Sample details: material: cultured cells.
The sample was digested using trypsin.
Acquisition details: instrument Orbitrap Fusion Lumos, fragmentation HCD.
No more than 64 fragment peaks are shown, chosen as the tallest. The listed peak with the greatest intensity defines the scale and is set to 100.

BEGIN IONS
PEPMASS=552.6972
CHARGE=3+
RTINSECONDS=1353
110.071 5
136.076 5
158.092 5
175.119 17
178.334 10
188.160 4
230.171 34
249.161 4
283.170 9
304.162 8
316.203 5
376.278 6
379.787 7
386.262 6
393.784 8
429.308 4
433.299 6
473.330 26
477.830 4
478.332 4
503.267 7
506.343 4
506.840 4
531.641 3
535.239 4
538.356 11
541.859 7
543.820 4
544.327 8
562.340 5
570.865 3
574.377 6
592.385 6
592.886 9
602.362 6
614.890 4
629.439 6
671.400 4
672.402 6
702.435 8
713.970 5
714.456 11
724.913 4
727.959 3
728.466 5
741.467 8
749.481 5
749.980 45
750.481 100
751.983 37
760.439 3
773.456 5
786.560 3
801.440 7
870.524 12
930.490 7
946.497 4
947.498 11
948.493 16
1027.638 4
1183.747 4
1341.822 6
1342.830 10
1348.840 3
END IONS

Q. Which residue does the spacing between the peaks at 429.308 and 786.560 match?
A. Observed 357.252, residue mass 357.258, matched to lysine (K) with a TMT 6/10/11-plex tag.

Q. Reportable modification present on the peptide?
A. Yes, list a TMT 6/10/11-plex tag on K2, a TMT 6/10/11-plex tag on K3 and a TMT 6/10/11-plex tag on K10.

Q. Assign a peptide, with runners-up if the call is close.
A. AK(+229.16)K(+229.16)PAGATPK(+229.16)
ID confidence: 99%

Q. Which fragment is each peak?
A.
230.17 whole tag
376.28 y1
393.78 b3++
429.31 b2
433.30 b4-H2O++
473.33 y2
477.83 b5++
478.33 b5++ iso1
506.34 b6++
506.84 b6++ iso1
541.86 b7++
574.38 y3
592.39 b8++
702.44 y5
786.56 b3
870.52 y7
1183.75 b8

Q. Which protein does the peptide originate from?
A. Histone H1.5 (H1-5, P16401), residues 131 to 140.